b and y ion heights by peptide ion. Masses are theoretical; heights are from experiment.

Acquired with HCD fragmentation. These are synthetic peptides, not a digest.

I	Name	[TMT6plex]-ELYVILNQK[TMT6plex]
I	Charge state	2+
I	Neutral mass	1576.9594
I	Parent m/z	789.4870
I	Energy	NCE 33
# Product m/z;height;Annotation
359.213;100.00;b1
376.276;45.00;y1
472.297;75.98;b2
504.334;35.01;y2
618.377;68.99;y3
635.360;89.01;b3
731.461;79.00;y4
734.429;99.02;b4
844.545;71.00;y5
847.513;66.99;b5
943.614;37.99;y6
960.597;31.01;b6
1074.640;11.00;b7
1106.677;31.01;y7
1202.698;6.00;b8
1219.761;18.99;y8
$$$$

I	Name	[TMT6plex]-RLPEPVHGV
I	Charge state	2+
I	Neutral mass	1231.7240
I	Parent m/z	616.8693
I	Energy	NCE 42
# Product m/z;height;Annotation
118.086;2.00;y1
175.108;4.00;y2
312.167;100.00;y3
363.229;39.99;b4^2
386.271;34.01;b1
411.755;93.99;b5^2
461.290;24.00;b6^2
499.355;10.00;b2
508.288;10.00;y5
529.819;23.00;b7^2
558.330;11.00;b8^2
596.408;3.00;b3
725.451;48.00;b4
734.383;3.00;y7
822.503;17.00;b5
921.572;41.99;b6
$$$$

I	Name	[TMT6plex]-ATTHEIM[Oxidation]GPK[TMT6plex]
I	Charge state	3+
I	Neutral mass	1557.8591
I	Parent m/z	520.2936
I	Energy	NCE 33
# Product m/z;height;Annotation
237.168;4.00;y2^2
320.684;38.99;b4^2
339.196;7.00;y4^2
376.276;9.00;y1
385.206;100.00;b5^2
395.738;4.00;y5^2
402.255;3.00;b2
441.748;26.00;b6^2
473.328;25.00;y2
503.303;16.00;b3
515.265;22.00;b7^2
528.789;1.00;y7^2
530.350;52.98;y3
543.776;6.00;b8^2
640.362;14.00;b4
677.385;23.00;y4
769.404;13.00;b5
790.469;7.00;y5
882.488;3.00;b6
919.512;1.00;y6
$$$$

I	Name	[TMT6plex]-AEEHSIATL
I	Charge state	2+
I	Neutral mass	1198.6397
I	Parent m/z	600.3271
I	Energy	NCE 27
# Product m/z;height;Annotation
233.150;9.00;y2
304.187;3.00;y3
348.679;15.00;b4^2
392.195;71.00;b5^2
417.271;1.00;y4
430.250;3.00;b2
448.737;45.00;b6^2
484.256;100.00;b7^2
534.780;35.01;b8^2
559.292;5.00;b3
696.351;10.00;b4
783.383;10.00;b5
896.468;6.00;b6
967.505;4.00;b7
$$$$